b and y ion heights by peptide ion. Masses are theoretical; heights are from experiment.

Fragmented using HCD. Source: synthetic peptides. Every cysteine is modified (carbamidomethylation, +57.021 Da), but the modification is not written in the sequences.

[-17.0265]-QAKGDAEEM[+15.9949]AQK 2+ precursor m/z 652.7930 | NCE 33
147.1128;72 y1
183.0764;4 b2
275.1714;36 y2
311.1714;25 b3
346.2085;43 y3
368.1928;50 b4
406.6747;5 b8^2
480.1924;31 b9^2
483.2198;100 b5
493.2439;29 y4
554.2569;35 b6
561.7584;67 y10^2
622.2865;37 y5
683.2995;36 b7
751.3291;39 y6
812.3421;40 b8
822.3662;64 y7
937.3931;27 y8
959.3775;25 b9
994.4146;82 y9
1030.4146;24 b10
1158.4731;18 b11

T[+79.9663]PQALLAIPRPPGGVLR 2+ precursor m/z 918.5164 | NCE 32
175.1190;5 y1
474.7905;1 y9^2
623.3931;1 y12^2
679.9352;1 y13^2
695.4199;4 y7
715.4537;3 y14^2
779.4830;10 y15^2
828.0094;100 y16^2
851.5210;2 y8
948.5737;3 y9
1061.6578;1 y10

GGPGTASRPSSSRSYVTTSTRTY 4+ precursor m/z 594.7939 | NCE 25
115.0502;6 b2
182.0812;5 y1
212.1030;5 b3
269.1244;8 b4
370.1721;7 b5
441.2092;2 b6
540.2776;3 y4
616.9781;2 y16^3
627.3097;6 y5
645.9888;19 y17^3
646.6486;8 b20^3
669.6678;60 y18^3
703.3504;53 y19^3
711.3546;2 y12^2
722.3575;100 y20^3
728.3574;6 y6
754.7085;40 y21^3
774.3817;2 b16^2
798.3867;1 y14^2
824.9055;2 b17^2
829.4050;2 y7
846.9130;5 y15^2
875.4294;1 b18^2

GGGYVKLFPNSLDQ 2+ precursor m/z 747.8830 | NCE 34
115.0502;3 b2
147.0764;67 y1
172.0717;5 b3
262.1034;100 y2
335.1350;35 b4
375.1874;5 y3
434.2034;32 b5
460.2554;5 b9^2
462.2195;4 y4
517.2769;2 b10^2
531.2849;3 y9^2
560.7929;5 b11^2
562.2984;9 b6
673.3151;39 y6
675.3824;51 b7
820.3835;9 y7
822.4509;87 b8
919.5036;2 b9
1033.5465;6 b10
1061.5626;6 y9
1120.5786;12 b11
1160.6310;4 y10
1233.6626;6 b12
1348.6896;6 b13

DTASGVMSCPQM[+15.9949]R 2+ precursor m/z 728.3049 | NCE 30
175.1190;4 y1
217.0819;15 b2
288.1190;5 b3
322.1544;3 y2
375.1510;3 b4
432.1725;12 b5
463.1881;4 y7^2
531.2409;26 b6
547.2657;48 y4
662.2814;3 b7
707.2963;28 y5
794.3284;79 y6
925.3688;100 y7
1024.4373;20 y8
1081.4587;42 y9
1168.4907;18 y10
1239.5278;5 y11

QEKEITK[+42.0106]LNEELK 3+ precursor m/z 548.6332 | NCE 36
147.1128;36 y1
258.1085;3 b2
260.1969;46 y2
386.2034;1 b3
389.2395;16 y3
450.2453;2 b7^2
458.2609;4 y7^2
515.2460;13 b4
518.2820;20 y4
628.3301;12 b5
632.3250;100 y5
693.8956;2 y11^2
729.3777;31 b6
745.4091;94 y6
899.4833;4 b7
915.5146;31 y7
1016.5623;13 y8
1129.6464;4 y9
1258.6890;1 y10